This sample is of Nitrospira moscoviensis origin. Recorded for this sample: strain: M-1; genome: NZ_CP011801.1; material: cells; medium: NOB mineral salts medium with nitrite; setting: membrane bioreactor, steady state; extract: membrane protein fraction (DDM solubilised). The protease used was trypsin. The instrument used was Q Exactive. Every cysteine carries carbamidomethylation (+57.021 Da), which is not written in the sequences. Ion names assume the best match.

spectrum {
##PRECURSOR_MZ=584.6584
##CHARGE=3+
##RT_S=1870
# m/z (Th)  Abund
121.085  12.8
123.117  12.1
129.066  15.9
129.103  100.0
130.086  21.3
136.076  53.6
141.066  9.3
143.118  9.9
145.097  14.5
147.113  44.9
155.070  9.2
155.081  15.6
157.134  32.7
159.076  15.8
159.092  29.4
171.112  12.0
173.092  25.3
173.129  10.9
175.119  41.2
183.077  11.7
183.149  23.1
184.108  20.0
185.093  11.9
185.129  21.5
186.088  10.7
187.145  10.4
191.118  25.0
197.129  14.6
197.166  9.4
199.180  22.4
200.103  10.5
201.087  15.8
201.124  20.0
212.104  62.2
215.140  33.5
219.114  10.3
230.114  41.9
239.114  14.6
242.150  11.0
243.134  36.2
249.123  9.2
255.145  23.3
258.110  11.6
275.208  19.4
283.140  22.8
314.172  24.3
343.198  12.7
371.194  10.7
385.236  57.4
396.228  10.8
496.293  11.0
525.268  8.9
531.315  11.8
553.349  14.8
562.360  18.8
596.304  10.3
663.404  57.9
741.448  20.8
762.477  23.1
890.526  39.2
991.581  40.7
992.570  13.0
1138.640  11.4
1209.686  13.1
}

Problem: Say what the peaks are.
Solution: 147.11 -> y1 | 275.21 -> y2 | 562.36 -> y5 | 663.40 -> y6 | 762.48 -> y7 | 890.53 -> y9 | 991.58 -> y10 | 496.29 -> y10^2 | 1138.64 -> y11 | 1209.69 -> y12 | 129.07 -> b2 | 230.11 -> b3 | 129.10 -> y1-18 | 130.09 -> y1-17 | 212.10 -> b3-18 | 283.14 -> b4-18 | 396.23 -> b5-18 | 525.27 -> b6-18 | 596.30 -> b7-18 | 314.17 -> ALE internal | 343.20 -> GTAL internal

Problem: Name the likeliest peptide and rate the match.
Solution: AGTALEAFTGAVTSSLKK
P(correct): 99%
Close rivals: none